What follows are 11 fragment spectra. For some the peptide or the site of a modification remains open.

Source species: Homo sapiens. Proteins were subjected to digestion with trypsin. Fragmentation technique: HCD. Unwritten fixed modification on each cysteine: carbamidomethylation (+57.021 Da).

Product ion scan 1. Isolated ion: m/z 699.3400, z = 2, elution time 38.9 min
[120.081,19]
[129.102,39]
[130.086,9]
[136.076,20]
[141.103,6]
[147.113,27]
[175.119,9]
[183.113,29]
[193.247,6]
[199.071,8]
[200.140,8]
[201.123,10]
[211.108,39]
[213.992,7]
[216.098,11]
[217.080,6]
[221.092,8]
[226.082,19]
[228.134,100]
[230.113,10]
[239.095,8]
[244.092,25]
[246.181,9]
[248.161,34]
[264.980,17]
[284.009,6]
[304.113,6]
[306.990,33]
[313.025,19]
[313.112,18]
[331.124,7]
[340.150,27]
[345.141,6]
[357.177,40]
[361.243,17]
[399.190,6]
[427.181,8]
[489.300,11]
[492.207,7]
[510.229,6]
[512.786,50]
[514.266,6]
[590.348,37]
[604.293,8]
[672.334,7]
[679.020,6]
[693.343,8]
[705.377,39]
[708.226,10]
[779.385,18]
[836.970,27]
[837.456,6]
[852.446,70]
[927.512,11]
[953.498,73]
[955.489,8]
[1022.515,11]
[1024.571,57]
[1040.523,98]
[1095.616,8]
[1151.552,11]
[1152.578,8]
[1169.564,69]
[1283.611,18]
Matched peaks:
y1: 147.113
y2: 248.161
y3: 361.243
y4: 489.300
y5: 590.348
y6: 705.377
y7: 852.446
y8: 953.498
y9: 1040.523
y10: 1169.564
y11: 1283.611
b2: 228.134
b3: 357.177
y1-H2O: 129.102
y1-NH3: 130.086
y9-H2O: 1022.515
y10-H2O: 1151.552
b2-NH3: 211.108
b3-NH3: 340.150
b4-NH3: 427.181
a2: 200.140
ES-H2O internal: 199.071
NE-CO internal: 216.098
ES internal: 217.080
NE-H2O internal: 226.082
TQ internal: 230.113
NE internal: 244.092
NES-H2O internal: 313.112
NES internal: 331.124
DTQ internal: 345.141
FDTQ internal: 492.207
imm. F: 120.081
Suggested sequence: LNESTFDTQITK picked at isotope +1
Estimated confidence: fairly confident, 90%

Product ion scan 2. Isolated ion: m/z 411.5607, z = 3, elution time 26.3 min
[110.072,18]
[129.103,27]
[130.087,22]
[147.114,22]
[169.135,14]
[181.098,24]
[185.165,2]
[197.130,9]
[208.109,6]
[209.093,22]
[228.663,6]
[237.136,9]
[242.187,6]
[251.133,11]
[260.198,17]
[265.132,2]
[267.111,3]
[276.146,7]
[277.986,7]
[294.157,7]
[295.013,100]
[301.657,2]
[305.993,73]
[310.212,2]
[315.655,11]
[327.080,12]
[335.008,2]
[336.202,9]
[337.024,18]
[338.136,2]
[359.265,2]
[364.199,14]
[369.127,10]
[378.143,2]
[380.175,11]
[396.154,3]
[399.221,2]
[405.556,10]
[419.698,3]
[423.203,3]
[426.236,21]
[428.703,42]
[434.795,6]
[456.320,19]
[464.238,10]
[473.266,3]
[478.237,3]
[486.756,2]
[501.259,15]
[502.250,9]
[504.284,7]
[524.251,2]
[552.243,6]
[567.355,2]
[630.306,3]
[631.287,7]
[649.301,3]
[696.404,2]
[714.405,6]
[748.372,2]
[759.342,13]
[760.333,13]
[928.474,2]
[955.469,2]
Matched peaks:
y1: 147.114
y2: 260.198
y3: 359.265
y4: 456.320
y4^2+: 228.663
y6: 714.405
y7^2+: 426.236
y9^2+: 504.284
y1-H2O: 129.103
y1-NH3: 130.087
y2-H2O: 242.187
y5-H2O: 567.355
b2-H2O: 208.109
b2-NH3: 209.093
b3-H2O: 265.132
b4-H2O: 364.199
b5-H2O: 501.259
b5-H2O^2+: 251.133
b6-H2O: 630.306
b6-NH3: 631.287
b6-H2O^2+: 315.655
b7-H2O: 759.342
b7-NH3: 760.333
b7-H2O^2+: 380.175
b8-H2O^2+: 428.703
b9-H2O: 955.469
b9-H2O^2+: 478.237
parent-H2O^3+: 405.556
PV-CO internal: 169.135
PV internal: 197.130
VH internal: 237.136
HE internal: 267.111
GVH internal: 294.157
PVL internal: 310.212
HEE-H2O internal: 378.143
HEE internal: 396.154
GVHE internal: 423.203
imm. H: 110.072
Suggested sequence: QPGVHEEPVLK
Estimated confidence: confident, 99%

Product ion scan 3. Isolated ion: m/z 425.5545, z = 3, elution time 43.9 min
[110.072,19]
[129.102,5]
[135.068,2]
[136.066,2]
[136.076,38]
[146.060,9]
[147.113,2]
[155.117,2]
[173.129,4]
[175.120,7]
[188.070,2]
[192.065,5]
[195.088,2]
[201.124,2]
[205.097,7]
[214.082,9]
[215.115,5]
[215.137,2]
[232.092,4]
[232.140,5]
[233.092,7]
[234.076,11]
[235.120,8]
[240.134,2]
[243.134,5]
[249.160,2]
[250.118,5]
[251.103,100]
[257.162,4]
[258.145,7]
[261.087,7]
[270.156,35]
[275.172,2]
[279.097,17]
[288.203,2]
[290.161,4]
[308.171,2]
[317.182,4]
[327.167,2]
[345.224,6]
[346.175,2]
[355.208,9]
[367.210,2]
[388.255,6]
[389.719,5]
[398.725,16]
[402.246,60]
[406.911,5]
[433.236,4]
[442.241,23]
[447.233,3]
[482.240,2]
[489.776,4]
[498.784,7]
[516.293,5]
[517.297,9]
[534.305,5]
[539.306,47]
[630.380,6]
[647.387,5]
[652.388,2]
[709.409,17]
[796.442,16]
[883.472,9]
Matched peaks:
y1: 175.120
y2: 232.140
y3: 345.224
y4: 402.246
y5: 539.306
y5^2+: 270.156
y6: 652.388
y7: 709.409
y7^2+: 355.208
y8: 796.442
y8^2+: 398.725
y9: 883.472
y9^2+: 442.241
y10^2+: 498.784
b2: 279.097
y2-NH3: 215.115
y8-H2O^2+: 389.719
y9-H2O^2+: 433.236
y10-H2O^2+: 489.776
b2-H2O: 261.087
a2: 251.103
LS-CO internal: 173.129
HG internal: 195.088
LS internal: 201.124
SSG-H2O internal: 214.082
SSG internal: 232.092
SGL-H2O internal: 240.134
SGL internal: 258.145
GLH internal: 308.171
imm. H: 110.072
imm. Y: 136.076
Suggested sequence: N[Deamidated]YLSSGLHGLGR
Estimated confidence: confident, 99%

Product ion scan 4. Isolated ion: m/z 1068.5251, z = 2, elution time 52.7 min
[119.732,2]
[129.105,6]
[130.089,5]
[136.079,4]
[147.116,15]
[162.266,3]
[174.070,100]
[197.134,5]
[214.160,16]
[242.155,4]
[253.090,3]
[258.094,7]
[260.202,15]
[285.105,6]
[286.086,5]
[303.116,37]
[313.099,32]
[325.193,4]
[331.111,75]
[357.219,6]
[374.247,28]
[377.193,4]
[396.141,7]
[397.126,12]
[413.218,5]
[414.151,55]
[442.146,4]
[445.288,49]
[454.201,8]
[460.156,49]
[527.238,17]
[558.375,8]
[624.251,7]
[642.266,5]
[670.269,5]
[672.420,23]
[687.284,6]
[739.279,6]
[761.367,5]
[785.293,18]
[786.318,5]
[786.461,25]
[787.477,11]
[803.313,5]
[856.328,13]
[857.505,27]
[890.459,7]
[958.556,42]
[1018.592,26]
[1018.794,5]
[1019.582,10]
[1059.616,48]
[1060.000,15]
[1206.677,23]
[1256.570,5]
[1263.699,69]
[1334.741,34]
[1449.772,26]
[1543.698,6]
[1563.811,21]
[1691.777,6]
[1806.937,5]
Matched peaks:
y2: 260.202
y7: 786.461
b15: 1691.777
y1-NH3: 130.089
y3-NH3: 357.219
parent-NH3^2+: 1060.000
Suggested sequence: [Carbamyl]-WETLNDAGFTTANNIANLK
Estimated confidence: tentative, 60%

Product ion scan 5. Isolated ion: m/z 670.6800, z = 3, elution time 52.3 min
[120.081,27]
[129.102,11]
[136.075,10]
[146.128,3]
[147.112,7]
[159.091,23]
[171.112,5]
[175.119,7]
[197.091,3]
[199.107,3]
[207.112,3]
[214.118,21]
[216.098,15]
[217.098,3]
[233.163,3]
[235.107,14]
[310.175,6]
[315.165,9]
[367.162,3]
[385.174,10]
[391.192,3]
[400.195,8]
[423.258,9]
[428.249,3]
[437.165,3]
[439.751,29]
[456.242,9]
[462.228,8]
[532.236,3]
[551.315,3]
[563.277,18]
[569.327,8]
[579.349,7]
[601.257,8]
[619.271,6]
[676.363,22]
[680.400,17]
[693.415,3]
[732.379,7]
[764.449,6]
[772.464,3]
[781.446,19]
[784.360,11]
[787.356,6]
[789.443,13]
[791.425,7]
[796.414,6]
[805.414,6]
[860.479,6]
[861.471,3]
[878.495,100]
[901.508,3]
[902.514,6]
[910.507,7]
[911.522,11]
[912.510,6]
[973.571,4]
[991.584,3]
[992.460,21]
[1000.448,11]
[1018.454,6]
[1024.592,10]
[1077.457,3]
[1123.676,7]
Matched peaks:
y1: 147.112
y2: 310.175
y3: 423.258
y5: 579.349
y6: 680.400
y7: 781.446
y8: 878.495
y8^2+: 439.751
y9: 991.584
b2: 214.118
b3: 400.195
b7: 784.360
b9: 1018.454
y1-H2O: 129.102
y8-H2O: 860.479
y8-NH3: 861.471
y9-H2O: 973.571
y15-H2O^2+: 796.414
b2-NH3: 197.091
b9-H2O: 1000.448
PT-CO internal: 171.112
PT internal: 199.107
FS-CO internal: 207.112
FS-H2O internal: 217.098
FS internal: 235.107
PTTGV internal: 456.242
PGTEF internal: 532.236
PTTGVL internal: 569.327
PGTEFS internal: 619.271
imm. F: 120.081
imm. Y: 136.075
imm. W: 159.091
Suggested sequence: VNWPGTEFSLPTTGVLYK picked at isotope +1
Estimated confidence: fairly confident, 90%

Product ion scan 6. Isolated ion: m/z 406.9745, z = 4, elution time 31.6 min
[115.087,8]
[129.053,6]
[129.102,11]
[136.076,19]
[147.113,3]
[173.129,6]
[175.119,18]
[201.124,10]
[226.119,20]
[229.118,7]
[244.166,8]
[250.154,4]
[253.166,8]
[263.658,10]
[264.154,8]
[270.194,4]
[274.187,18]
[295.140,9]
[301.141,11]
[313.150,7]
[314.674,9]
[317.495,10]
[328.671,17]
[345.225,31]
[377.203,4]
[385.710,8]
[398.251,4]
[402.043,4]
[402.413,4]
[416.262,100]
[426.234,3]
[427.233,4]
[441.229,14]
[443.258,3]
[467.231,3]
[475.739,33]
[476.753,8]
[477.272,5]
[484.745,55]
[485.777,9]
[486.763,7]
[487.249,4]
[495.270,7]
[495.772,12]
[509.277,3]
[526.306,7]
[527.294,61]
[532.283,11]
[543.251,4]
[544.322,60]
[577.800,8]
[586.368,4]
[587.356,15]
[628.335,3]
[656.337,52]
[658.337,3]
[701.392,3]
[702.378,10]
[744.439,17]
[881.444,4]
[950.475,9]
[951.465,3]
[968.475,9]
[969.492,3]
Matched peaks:
y1: 175.119
y2: 274.187
y3: 345.225
y4: 416.262
y5: 544.322
y7: 744.439
b2: 270.194
b3: 398.251
b4: 527.294
b4^2+: 264.154
b5: 656.337
b5^2+: 328.671
b6^2+: 377.203
b7: 881.444
b7^2+: 441.229
b8: 968.475
b8^2+: 484.745
b2-NH3: 253.166
b8-H2O: 950.475
b8-H2O^2+: 475.739
b9-H2O^2+: 532.283
SL-CO internal: 173.129
SL internal: 201.124
PQ internal: 226.119
PQS-H2O internal: 295.140
PQS internal: 313.150
PQSL internal: 426.234
RQEE internal: 543.251
Suggested sequence: LRQEEPQSLQAAVR
Estimated confidence: confident, 99%

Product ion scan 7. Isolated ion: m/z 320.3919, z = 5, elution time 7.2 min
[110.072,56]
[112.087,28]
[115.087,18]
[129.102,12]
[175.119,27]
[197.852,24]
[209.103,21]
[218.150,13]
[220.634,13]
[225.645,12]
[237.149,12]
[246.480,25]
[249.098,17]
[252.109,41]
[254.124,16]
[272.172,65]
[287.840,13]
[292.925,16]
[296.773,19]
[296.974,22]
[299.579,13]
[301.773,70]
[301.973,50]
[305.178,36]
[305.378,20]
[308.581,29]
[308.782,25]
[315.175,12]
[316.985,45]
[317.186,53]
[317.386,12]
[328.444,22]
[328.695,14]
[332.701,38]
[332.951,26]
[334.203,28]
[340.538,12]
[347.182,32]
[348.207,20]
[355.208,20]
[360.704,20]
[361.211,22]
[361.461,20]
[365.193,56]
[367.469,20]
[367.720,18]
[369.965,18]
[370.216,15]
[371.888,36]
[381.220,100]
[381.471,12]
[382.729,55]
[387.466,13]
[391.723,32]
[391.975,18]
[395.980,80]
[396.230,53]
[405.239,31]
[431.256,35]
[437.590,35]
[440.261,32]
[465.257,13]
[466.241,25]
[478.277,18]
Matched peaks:
y1: 175.119
y2: 272.172
y4: 440.261
y4^2+: 220.634
y6^2+: 334.203
y7^2+: 382.729
y8^2+: 431.256
y8^3+: 287.840
b6^3+: 246.480
b2-NH3: 254.124
b6-NH3^2+: 360.704
parent-NH3^5+: 316.985
imm. R-NH3: 112.087
parent-NH3^5+ isotope: 317.186
parent-NH3^5+ 2nd isotope: 317.386
Suggested sequence: NRPGRRPPARPAPR
Estimated confidence: fairly confident, 90%

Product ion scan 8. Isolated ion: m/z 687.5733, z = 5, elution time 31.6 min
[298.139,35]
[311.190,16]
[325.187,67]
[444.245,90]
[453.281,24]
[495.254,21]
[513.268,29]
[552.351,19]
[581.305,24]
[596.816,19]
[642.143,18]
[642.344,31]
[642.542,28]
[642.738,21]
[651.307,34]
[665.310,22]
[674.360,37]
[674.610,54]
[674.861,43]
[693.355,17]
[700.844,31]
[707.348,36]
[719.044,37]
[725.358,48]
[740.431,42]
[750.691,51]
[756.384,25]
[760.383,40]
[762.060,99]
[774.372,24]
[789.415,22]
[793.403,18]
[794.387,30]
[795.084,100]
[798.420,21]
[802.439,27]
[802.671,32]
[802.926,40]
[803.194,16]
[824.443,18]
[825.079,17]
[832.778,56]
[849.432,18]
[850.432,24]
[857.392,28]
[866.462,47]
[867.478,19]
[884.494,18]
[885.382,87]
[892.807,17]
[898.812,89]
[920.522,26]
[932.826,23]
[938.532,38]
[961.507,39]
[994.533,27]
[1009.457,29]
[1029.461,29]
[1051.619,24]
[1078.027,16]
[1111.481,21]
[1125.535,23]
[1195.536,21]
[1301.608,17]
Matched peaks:
y4: 444.245
y5: 581.305
y8: 1029.461
y11: 1301.608
y11^2+: 651.307
y12^2+: 700.844
y14^2+: 793.403
y19^3+: 719.044
y20^3+: 762.060
y21^3+: 795.084
y22^3+: 832.778
y23^3+: 866.462
y24^3+: 898.812
y26^3+: 961.507
y27^3+: 994.533
y29^5+: 642.143
b4: 453.281
b5: 552.351
b7: 740.431
b9: 938.532
b10: 1051.619
y13-NH3^2+: 756.384
b6-H2O^2+: 311.190
b9-H2O: 920.522
PEA internal: 298.139
VPQ internal: 325.187
PQVST internal: 513.268
y29^5+ isotope: 642.344
y29^5+ 2nd isotope: 642.542
y29^5+ 3rd isotope: 642.738
Suggested sequence: KVPQVSTPTLVEVSRNLGKVGSKCCKHPEAK
Estimated confidence: fairly confident, 90%

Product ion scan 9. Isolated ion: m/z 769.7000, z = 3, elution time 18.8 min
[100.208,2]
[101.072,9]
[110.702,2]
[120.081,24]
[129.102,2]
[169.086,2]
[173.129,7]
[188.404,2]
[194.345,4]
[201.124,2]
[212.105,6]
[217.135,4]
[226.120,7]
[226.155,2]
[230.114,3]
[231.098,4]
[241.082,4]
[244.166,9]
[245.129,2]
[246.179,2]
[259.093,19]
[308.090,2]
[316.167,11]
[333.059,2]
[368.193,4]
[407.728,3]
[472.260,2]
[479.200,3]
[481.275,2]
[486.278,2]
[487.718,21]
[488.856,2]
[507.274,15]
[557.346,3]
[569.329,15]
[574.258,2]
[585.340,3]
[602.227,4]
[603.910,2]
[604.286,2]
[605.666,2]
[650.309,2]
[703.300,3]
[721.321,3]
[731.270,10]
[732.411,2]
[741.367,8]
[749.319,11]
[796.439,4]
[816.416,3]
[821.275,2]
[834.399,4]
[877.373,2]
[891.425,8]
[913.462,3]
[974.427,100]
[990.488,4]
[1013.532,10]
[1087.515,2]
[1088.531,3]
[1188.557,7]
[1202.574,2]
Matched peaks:
y2: 244.166
y6: 749.319
y7: 877.373
y8: 974.427
y8^2+: 487.718
y9: 1087.515
y10: 1188.557
b2: 259.093
b6: 721.321
b7: 834.399
b8: 891.425
b9: 990.488
y1-H2O: 129.102
y2-H2O: 226.155
y8-NH3^2+: 479.200
b2-H2O: 241.082
b11-H2O: 1202.574
a2: 231.098
QT-H2O internal: 212.105
FP-CO internal: 217.135
PQ internal: 226.120
QT internal: 230.114
FP internal: 245.129
PFA internal: 316.167
PFALGV internal: 585.340
PQTCD internal: 602.227
PQTCDE internal: 731.270
imm. Q: 101.072
imm. F: 120.081
Suggested sequence: EEFPFALGVQ[Deamidated]TLPQTCDEPK
Estimated confidence: confident, 98%

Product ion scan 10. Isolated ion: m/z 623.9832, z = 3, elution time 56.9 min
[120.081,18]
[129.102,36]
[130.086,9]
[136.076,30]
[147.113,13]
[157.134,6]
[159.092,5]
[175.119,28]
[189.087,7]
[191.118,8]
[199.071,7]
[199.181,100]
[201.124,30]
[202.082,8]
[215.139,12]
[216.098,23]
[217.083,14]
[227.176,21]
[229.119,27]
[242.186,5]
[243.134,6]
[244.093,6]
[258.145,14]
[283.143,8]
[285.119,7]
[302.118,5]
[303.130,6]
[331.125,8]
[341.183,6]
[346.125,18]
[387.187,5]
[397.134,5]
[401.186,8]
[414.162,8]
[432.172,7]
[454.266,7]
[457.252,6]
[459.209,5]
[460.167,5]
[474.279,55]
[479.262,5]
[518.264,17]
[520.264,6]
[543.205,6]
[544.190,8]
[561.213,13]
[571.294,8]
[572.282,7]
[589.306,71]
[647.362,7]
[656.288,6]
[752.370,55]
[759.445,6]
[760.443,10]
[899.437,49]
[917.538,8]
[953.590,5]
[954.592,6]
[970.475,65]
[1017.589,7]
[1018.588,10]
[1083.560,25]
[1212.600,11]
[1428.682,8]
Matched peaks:
y1: 175.119
y4: 474.279
y5: 589.306
y6: 752.370
y7: 899.437
y8: 970.475
y9: 1083.560
y10: 1212.600
y12: 1428.682
b2: 227.176
y4-NH3: 457.252
y5-NH3: 572.282
a2: 199.181
SE-CO internal: 189.087
SE-H2O internal: 199.071
NS internal: 202.082
IT internal: 215.139
TN internal: 216.098
SE internal: 217.083
EI internal: 243.134
TNS-H2O internal: 285.119
TNS internal: 303.130
NSE internal: 331.125
SEE internal: 346.125
TNSE internal: 432.172
SEEI internal: 459.209
NSEE internal: 460.167
imm. F: 120.081
imm. Y: 136.076
Suggested sequence: LITNSEEIAFYN[Deamidated]GNKR
Estimated confidence: confident, 99%

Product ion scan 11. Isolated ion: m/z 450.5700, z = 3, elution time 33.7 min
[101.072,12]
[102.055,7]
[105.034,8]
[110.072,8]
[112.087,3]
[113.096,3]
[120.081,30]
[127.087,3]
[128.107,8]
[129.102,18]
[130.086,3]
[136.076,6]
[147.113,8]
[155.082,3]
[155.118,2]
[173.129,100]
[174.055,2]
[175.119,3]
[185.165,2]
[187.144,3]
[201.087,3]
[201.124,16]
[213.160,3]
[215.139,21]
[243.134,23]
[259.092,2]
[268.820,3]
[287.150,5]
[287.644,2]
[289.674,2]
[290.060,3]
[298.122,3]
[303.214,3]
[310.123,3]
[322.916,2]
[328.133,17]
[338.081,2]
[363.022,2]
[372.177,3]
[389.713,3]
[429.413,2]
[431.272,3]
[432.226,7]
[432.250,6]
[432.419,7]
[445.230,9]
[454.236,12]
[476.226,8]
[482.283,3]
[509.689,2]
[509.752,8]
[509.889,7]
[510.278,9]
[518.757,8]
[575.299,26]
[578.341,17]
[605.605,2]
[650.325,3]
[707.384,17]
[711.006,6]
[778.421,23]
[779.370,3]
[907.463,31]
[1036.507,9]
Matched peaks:
y1: 147.113
y2: 303.214
y3: 431.272
y4: 578.341
y4^2+: 289.674
y5: 707.384
y6: 778.421
y6^2+: 389.713
y7: 907.463
y7^2+: 454.236
y8: 1036.507
y8^2+: 518.757
y9^2+: 575.299
b2: 201.124
y1-H2O: 129.102
y1-NH3: 130.086
y7-H2O^2+: 445.230
y8-H2O^2+: 509.752
a2: 173.129
VL-CO internal: 185.165
EA internal: 201.087
VL internal: 213.160
LE-CO internal: 215.139
LE internal: 243.134
EE internal: 259.092
LEE internal: 372.177
imm. Q: 101.072
imm. E: 102.055
imm. R-NH3: 112.087
imm. F: 120.081
Suggested sequence: TVLEEAEFQRK
Estimated confidence: fairly confident, 90%